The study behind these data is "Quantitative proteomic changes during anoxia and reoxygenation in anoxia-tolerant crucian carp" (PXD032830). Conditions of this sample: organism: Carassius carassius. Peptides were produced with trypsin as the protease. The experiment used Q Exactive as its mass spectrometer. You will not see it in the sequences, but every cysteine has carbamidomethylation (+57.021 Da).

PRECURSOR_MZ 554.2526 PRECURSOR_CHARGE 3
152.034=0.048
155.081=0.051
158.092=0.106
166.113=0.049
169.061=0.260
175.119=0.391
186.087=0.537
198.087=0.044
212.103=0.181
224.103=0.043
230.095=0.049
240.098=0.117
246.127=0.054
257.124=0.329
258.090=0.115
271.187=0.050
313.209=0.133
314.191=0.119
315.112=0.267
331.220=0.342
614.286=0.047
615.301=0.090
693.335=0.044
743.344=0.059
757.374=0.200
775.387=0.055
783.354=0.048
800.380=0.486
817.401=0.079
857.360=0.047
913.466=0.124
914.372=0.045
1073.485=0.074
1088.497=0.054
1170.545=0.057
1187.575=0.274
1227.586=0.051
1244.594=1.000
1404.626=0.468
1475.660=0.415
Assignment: ANACGPCIGQWDRR
ID confidence: 0.99
Elemental formula: C67H105N25O21S2; Cleavages seen: 7 of 13; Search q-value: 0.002; Termini: one end was not made by the enzyme; Stretches of unproven order: A1-N2, P6-I8, G9-D12
Labelled peaks:
152.034=0.048 <?>
155.081=0.051 <internal-GP>
158.092=0.106 <a2>
166.113=0.049 <y2++>
169.061=0.260 <b2-NH3>
175.119=0.391 <y1>
186.087=0.537 <b2>
198.087=0.044 <?>
212.103=0.181 <?>
224.103=0.043 <?>
230.095=0.049 <internal-PC-CO>
240.098=0.117 <b3-NH3>
246.127=0.054 <?>
257.124=0.329 <b3>
258.090=0.115 <internal-PC>
271.187=0.050 <?>
313.209=0.133 <y2-H2O>
314.191=0.119 <y2-NH3>
315.112=0.267 <internal-CGP>
331.220=0.342 <y2>
614.286=0.047 <y10-NH3++>
615.301=0.090 <y4-NH3>
693.335=0.044 <?>
743.344=0.059 <?>
757.374=0.200 <?>
775.387=0.055 <?>
783.354=0.048 <?>
800.380=0.486 <y6-NH3>
817.401=0.079 <y6>
857.360=0.047 <?>
913.466=0.124 <y7-NH3>
914.372=0.045 <?>
1073.485=0.074 <y8-NH3>
1088.497=0.054 <?>
1170.545=0.057 <y9-NH3>
1187.575=0.274 <y9>
1227.586=0.051 <?>
1244.594=1.000 <y10>
1404.626=0.468 <y11>
1475.660=0.415 <y12>